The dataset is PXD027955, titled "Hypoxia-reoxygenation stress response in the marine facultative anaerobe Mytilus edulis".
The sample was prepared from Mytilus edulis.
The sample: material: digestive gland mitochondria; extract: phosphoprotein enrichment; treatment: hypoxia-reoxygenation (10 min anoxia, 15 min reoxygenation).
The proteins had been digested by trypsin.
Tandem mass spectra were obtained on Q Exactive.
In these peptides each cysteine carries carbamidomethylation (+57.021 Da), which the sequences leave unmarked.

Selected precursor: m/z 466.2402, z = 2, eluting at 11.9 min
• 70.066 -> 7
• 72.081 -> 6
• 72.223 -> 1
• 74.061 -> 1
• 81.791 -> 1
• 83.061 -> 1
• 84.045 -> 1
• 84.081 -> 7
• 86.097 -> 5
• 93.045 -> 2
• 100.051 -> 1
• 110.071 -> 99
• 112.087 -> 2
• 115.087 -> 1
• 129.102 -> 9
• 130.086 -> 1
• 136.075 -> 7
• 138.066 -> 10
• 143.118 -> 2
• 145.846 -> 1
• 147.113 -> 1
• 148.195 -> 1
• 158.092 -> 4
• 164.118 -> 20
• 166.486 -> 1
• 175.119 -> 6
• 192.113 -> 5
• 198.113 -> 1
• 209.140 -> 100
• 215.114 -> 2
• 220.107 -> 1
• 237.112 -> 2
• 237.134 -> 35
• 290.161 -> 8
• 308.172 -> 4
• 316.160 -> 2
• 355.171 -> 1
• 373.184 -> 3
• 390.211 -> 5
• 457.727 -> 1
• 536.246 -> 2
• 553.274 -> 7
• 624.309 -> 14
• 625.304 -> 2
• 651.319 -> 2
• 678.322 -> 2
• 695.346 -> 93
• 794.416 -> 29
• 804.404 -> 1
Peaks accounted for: 175.119 y1 +R; 390.211 y4 +GTG; 553.274 y5 +Y; 624.309 y6 +A; 695.346 y7 +A; 794.416 y8 +V; 237.134 b2 +HV; 308.172 b3 +A; 158.092 y1-NH3; 215.114 y2-NH3; 316.160 y3-NH3; 373.184 y4-NH3; 536.246 y5-NH3; 678.322 y7-NH3; 290.161 b3-H2O; 209.140 a2; 457.727 parent-NH3^2+; 72.081 imm. V; 74.061 imm. T; 110.071 imm. H; 112.087 imm. R-NH3; 136.075 imm. Y
Candidate: HVAAYGTGR, 0.99
PTMs: none
Calculated monoisotopic mass: 930.4672 Da
Cleavages seen: 6 of 8
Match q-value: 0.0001
Protein: Calcium-transporting ATPase (MEDL_15217, A0A8S3R0W7)
Residues: 456-464
Taxon: Mytilus edulis
Residues whose order the peaks leave open: G6-G8